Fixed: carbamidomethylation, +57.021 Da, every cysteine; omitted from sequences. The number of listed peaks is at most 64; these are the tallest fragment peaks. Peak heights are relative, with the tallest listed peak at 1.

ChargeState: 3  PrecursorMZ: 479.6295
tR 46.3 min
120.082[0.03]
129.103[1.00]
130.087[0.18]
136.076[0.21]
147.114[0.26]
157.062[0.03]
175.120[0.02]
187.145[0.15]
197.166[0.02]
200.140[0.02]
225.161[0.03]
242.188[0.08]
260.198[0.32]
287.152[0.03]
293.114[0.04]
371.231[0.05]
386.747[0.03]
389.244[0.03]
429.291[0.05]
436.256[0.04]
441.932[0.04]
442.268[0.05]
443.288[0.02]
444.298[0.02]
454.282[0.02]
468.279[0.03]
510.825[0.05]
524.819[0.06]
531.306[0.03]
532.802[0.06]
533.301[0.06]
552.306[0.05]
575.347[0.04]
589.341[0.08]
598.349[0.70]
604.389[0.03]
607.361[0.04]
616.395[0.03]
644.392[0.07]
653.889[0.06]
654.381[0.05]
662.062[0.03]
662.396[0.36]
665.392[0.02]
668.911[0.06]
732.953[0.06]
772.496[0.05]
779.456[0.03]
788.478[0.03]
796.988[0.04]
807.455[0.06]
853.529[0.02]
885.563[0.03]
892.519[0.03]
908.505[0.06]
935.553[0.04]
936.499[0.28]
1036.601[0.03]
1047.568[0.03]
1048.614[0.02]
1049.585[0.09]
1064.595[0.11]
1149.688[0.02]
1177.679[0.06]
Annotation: {"147.114": "y1", "260.198": "y2", "389.244": "y3", "552.306": "y4", "665.392": "y5", "892.519": "y7", "1048.614": "y8", "598.349": "y9²⁺", "662.396": "y10²⁺", "441.932": "y10³⁺", "242.188": "b2", "386.747": "b6²⁺", "885.563": "b7", "443.288": "b7²⁺", "524.819": "b8²⁺", "1177.679": "b9", "589.341": "b9²⁺", "129.103": "y1-H2O", "130.087": "y1-NH3", "371.231": "y3-H2O", "653.889": "y10-NH3²⁺", "225.161": "b2-NH3", "1149.688": "a9", "293.114": "internal YE", "531.306": "internal FRLN", "120.082": "imm F", "136.076": "imm Y", "442.268": "y10³⁺ isotope"}
Proposed peptide: LKFRLNLYELK (0.99)
Formula: C69H113N17O16
Error: +8.0 ppm
Bond coverage: 9 of 10
Protein match: Proteasome subunit beta type-3 (PSMB3, P49720)
Position in protein: 67-77
Observed mass: 1435.867 Da

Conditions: Sample species: Homo sapiens. For digestion, trypsin was used. These are HCD spectra.